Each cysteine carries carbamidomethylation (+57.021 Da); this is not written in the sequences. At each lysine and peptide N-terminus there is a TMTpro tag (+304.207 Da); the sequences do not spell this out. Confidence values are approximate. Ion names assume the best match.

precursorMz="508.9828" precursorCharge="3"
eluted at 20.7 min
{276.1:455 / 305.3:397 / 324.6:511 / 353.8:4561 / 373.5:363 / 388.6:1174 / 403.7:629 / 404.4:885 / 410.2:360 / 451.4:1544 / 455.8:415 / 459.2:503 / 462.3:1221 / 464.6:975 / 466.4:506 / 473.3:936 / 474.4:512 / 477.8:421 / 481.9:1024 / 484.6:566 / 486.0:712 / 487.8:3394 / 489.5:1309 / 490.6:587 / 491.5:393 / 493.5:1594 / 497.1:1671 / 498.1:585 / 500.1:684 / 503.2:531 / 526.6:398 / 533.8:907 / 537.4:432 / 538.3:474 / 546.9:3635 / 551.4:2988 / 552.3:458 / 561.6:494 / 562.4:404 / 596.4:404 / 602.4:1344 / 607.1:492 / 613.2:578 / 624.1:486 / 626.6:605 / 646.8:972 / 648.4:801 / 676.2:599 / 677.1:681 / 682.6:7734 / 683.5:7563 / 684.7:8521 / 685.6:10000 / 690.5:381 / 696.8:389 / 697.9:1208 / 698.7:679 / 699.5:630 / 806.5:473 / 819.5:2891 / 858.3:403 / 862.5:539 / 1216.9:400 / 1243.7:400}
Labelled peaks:
* 451.4 = y1+
* 353.8 = y3++
* 561.6 = y7++
* 404.4 = b1+
* 690.5 = b4+
* 819.5 = b5+
* 473.3 = b2-H2O+ or y5-H2O++
What it could be: {"VSAQEVRK": "highly likely, 90%"}
Elemental formula: C54[13C]14H119N15[15N]4O19; Precursor error: -1.0 ppm; Intensity explained: 13%; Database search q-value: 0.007; Organism: Homo sapiens; Observed mass: 1523.927 Da; Residues whose order the peaks leave open: S2-Q4, V6-R7

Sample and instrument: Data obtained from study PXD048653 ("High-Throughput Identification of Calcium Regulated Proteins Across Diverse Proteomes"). This one is from Homo sapiens. Protease used: trypsin. Tandem mass spectra were obtained on Orbitrap Eclipse by means of CID fragmentation. Fragments were measured at unit resolution, so match them within 0.5 m/z.